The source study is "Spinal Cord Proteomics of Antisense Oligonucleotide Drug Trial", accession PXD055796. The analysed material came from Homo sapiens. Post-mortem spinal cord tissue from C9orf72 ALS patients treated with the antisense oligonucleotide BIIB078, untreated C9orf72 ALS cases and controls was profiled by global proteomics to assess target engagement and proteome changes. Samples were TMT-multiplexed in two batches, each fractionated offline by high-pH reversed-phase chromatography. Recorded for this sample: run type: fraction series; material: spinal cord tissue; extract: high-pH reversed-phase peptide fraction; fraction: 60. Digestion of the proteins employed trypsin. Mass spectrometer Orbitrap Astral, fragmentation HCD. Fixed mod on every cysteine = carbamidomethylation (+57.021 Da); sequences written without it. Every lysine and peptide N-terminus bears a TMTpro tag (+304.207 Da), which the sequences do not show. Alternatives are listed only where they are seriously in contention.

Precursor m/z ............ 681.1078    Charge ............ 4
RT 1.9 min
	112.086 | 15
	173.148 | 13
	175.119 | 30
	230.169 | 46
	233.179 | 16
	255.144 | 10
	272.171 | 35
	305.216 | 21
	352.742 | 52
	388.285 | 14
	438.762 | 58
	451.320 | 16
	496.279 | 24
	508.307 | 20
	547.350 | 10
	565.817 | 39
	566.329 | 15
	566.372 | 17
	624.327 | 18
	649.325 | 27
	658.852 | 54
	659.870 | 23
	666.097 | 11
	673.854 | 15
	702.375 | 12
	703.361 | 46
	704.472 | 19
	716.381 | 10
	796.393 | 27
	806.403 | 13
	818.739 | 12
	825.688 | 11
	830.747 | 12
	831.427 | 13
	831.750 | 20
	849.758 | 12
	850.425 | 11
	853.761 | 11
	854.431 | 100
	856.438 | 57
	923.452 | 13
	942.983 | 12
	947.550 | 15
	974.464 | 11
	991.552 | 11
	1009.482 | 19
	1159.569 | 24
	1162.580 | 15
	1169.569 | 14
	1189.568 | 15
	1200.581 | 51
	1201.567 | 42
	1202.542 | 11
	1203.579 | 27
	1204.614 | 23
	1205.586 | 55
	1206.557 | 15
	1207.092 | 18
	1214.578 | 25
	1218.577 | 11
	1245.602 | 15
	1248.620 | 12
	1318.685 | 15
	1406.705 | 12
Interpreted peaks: 175.119 = y1 +R, 272.171 = y2 +P, 704.472 = y3 +K, 352.742 = y3(2+), 438.762 = y5(2+) +GD, 991.552 = y6 +D, 496.279 = y6(2+), 1318.685 = y9 +PTE, 703.361 = y10(2+) +S, 796.393 = y12(2+) +AD, 508.307 = b3(2+) +YKD, 565.817 = b4(2+) +D, 658.852 = b6(2+) +AD, 702.375 = b7(2+) +S, 923.452 = b11(2+), 1009.482 = b13(2+) +GD, 849.758 = b15(3+) +KP, 255.144 = y2-NH3, 1204.614 = y8-NH3, 112.086 = immonium R-NH3, 305.216 = cleaved tag
Sequences that fit:
1. YKDDADSPTEDGDKPR [confident]
Modified residues: only the fixed ones
Molecular formula: C98[13C]21H188N24[15N]6O41
Precursor error: -2.0 ppm
Share of listed intensity explained: 38%
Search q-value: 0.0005
From protein: E3 ubiquitin-protein ligase MGRN1 (MGRN1, O60291)
Precursor neutral mass: 2720.402 Da
Order taken from the database: Y1-D3, A5-D6, P8-E10, G12-D13